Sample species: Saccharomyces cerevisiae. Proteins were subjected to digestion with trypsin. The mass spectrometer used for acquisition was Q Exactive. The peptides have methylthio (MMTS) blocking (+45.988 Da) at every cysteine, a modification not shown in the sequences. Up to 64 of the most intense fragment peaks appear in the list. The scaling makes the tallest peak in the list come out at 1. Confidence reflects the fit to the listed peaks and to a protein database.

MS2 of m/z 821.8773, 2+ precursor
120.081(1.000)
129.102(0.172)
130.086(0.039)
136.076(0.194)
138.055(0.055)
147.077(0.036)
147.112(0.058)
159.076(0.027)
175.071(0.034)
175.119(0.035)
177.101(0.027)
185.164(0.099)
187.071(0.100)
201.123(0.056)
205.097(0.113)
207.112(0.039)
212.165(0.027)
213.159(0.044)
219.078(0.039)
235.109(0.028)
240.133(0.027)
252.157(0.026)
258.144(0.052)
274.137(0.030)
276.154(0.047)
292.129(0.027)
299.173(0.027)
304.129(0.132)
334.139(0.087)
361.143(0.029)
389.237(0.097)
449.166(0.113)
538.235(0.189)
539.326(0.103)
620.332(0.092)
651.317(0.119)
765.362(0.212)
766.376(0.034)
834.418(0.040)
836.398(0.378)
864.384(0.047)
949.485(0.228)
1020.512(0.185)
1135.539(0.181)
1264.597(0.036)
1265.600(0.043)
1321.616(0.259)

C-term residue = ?
K, lysine.

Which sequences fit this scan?
  SSFGEDALANLCIEK | firm

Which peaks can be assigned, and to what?
* 120.081 = immonium F
* 836.398 = y7
* 1321.616 = y12
* 949.485 = y8
* 765.362 = y6
* 538.235 = y4
* 1020.512 = y9
* 1135.539 = y10
* 129.102 = y1-H2O
* 304.129 = b3-H2O
* 651.317 = y5
* 449.166 = internal FGED
* 205.097 = internal FG
* 187.071 = internal GE
* 389.237 = y3
* 334.139 = internal FGE
* 147.112 = y1
* 258.144 = y2-H2O
* 276.154 = y2
* 1265.600 = y11 isotope
* 130.086 = y1-NH3
* 207.112 = internal SF-CO
* 147.077 = a2
* 1264.597 = y11
* 175.071 = b2
* 235.109 = internal SF
* 292.129 = internal SFG
* 159.076 = internal GE-CO
* 177.101 = internal FG-CO
* 299.173 = internal LAN